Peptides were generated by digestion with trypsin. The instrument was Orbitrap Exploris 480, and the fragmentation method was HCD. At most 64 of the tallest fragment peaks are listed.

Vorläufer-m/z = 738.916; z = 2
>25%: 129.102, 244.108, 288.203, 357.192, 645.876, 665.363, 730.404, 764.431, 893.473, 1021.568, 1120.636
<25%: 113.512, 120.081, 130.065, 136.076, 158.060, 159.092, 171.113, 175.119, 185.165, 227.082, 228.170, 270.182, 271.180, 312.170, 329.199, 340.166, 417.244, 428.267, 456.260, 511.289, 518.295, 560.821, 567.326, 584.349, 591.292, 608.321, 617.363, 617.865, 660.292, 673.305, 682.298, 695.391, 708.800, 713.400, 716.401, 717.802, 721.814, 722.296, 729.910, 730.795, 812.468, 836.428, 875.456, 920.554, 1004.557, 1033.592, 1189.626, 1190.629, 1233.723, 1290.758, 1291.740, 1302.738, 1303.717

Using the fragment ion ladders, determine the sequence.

A precursor at m/z 738.916 with charge 2+ means a neutral mass of 1475.817 Da.

The y ions, taken from the C-terminus, build up from water plus a proton (19.018):
y1 175.119: +156.101 = R
y2 288.203: +113.084 = L/I
y3 417.244: +129.041 = E
y4 518.295: +101.051 = T
y5 665.363: +147.068 = F
y6 764.431: +99.068 = V
y7 893.473: +129.042 = E
y8 1021.568: +128.095 = K
y9 1120.636: +99.068 = V
y10 1233.723: +113.087 = L/I
The whole peptide (MH+) lies 243.10 above the last y ion, matching possibly D + Q, or E + N, or G + W (order not shown)

b ions: N-terminus first, starting mass one proton (1.007):
b2 244.108: +243.101 = possibly D + Q, or E + N, or G + W (order not shown)
b3 357.192: +113.084 = L/I
b4 456.260: +99.068 = V
b6 713.400: +257.140 = possibly E + K, or R + T (order not shown)
b7 812.468: +99.068 = V
b? 1189.626: +377.158 = a gap of unknown composition
What remains between the final b ion and the whole peptide (MH+, less water)? 269.19 = possibly L/I + R (order not shown)

What the steps support is <gap 243.101>LVKEVFTELR; they leave the rest open. Mass does not tell L from I, so L stands for either.

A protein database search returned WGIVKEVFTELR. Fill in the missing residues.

243.101 = WG (calculated 243.101)
The peptide's calculated mass is 1475.814 Da.

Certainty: very high, 99%
Fragment matches:
  120.081 imm(F)
  159.092 imm(W)
  171.113 int. GI
  175.119 y1
  228.170 int. VK
  244.108 b2
  270.182 int. GIV
  271.180 y2-17
  288.203 y2
  329.199 a3
  357.192 b3
  417.244 y3
  428.267 a4
  456.260 b4
  511.289 y8(2+)
  518.295 y4
  560.821 y9(2+)
  567.326 b5-17
  617.363 y10(2+)
  617.865 y10(2+) iso1
  645.876 y11(2+)
  665.363 y5
  695.391 b6-18
  713.400 b6
  729.910 prec-18(2+)
  730.404 prec-17(2+)
  764.431 y6
  812.468 b7
  875.456 y7-18
  893.473 y7
  1021.568 y8
  1120.636 y9
  1189.626 b10
  1190.629 b10 iso1
  1233.723 y10